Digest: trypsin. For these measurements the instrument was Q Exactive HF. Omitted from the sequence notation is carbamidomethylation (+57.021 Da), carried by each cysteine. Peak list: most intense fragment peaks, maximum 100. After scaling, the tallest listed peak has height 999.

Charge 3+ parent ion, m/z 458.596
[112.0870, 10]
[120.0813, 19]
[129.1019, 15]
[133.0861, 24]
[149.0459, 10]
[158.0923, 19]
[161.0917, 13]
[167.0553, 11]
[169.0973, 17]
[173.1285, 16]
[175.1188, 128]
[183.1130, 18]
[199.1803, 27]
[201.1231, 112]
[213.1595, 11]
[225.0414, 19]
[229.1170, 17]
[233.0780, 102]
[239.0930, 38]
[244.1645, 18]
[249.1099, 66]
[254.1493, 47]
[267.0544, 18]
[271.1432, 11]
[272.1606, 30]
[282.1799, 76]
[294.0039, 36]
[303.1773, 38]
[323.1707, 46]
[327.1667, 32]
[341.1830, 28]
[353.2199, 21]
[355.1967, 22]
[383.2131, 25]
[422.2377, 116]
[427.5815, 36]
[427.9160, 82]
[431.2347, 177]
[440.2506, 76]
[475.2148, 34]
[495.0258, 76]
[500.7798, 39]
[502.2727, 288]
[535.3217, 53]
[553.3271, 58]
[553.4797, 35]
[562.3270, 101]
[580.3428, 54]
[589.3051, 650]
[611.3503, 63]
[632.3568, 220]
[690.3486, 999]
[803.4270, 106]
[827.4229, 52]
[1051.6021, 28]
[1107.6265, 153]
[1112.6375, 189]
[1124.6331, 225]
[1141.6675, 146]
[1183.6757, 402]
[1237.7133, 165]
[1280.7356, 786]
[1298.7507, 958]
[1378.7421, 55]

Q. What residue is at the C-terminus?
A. The residue is arginine (R).

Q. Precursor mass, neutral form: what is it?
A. Result 1372.766 Da; calc: (m/z − 1.00728) × 3.

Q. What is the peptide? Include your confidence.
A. LSVLSAITSAQQR, almost certain

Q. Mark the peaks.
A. 112.09 = immonium R-NH3, 158.09 = y1-NH3, 173.13 = a2, 175.12 = y1, 183.11 = b2-H2O, 201.12 = b2, 254.15 = int. LSA-H2O, 272.16 = int. LSA, 282.18 = b3-H2O, 303.18 = y2, 431.23 = y3, 502.27 = y4, 589.31 = y5, 690.35 = y6